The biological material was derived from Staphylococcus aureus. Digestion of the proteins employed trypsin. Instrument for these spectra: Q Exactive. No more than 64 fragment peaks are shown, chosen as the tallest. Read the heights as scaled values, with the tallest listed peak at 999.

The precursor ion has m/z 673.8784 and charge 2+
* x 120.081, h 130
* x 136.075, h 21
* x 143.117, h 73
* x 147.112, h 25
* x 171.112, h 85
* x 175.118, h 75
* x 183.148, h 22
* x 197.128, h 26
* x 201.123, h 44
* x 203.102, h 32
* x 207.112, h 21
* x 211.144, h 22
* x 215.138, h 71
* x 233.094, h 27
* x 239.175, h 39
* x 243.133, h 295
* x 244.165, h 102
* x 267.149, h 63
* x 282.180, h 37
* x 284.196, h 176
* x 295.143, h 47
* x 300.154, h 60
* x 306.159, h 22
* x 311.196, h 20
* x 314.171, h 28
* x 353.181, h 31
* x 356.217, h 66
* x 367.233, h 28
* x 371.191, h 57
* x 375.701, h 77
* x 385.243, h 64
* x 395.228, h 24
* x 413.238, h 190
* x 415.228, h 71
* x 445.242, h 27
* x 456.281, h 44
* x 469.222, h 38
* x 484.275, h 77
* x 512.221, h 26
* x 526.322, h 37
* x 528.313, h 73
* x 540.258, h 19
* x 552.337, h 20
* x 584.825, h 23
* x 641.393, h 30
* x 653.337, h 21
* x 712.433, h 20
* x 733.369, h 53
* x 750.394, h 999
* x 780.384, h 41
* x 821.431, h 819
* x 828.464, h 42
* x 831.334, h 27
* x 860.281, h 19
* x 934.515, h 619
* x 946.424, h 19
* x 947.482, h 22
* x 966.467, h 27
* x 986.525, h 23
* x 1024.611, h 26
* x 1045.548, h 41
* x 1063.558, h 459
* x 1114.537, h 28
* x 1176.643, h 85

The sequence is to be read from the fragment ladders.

The precursor ion at m/z 673.8784 carries charge 2+, so its neutral mass is 1345.742 Da.

Series: y; read from: C-terminus; start: water plus a proton (19.018):
y1 175.118: +156.100 = R
y2 306.159: +131.041 = M
y3 469.222: +163.063 = Y
y4 540.258: +71.036 = A
y5 653.337: +113.079 = L/I
y6 750.394: +97.057 = P
y7 821.431: +71.037 = A
y8 934.515: +113.084 = L/I
y9 1063.558: +129.043 = E
y10 1176.643: +113.085 = L/I
Interval from the last y ion to the full peptide (MH+): 170.11 = a gap, perhaps A + V, or G + L/I

We read the b series from the N-terminus, starting from a proton (1.007):
b2 171.112: +170.105 = a gap, perhaps A + V, or G + L/I
b3 284.196: +113.084 = L/I
b4 413.238: +129.042 = E
b5 526.322: +113.084 = L/I

Putting the steps together: [gap 170.105]LELAPLAYMR. This is not a full sequence. I and L are not distinguished.

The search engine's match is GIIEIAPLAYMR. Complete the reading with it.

170.105: GI, 170.106 by calculation
Calculated mass 1345.743 Da; observed 1345.742 Da.

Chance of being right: 0.99
Interpreted peaks: 136.075 is immonium Y; 143.117 is a2; 171.112 is b2; 175.118 is y1; 183.148 is internal PL-28; 211.144 is internal PL; 215.138 is internal IE-28; 243.133 is internal IE; 282.180 is internal IAP; 284.196 is b3; 306.159 is y2; 314.171 is internal EIA; 356.217 is internal IIE; 375.701 is y6^2; 385.243 is a4; 395.228 is b4-18; 413.238 is b4; 445.242 is internal PLAY; 469.222 is y3; 526.322 is b5; 540.258 is y4; 653.337 is y5; 733.369 is y6-17; 750.394 is y6; 821.431 is y7; 934.515 is y8; 1045.548 is y9-18; 1063.558 is y9; 1176.643 is y10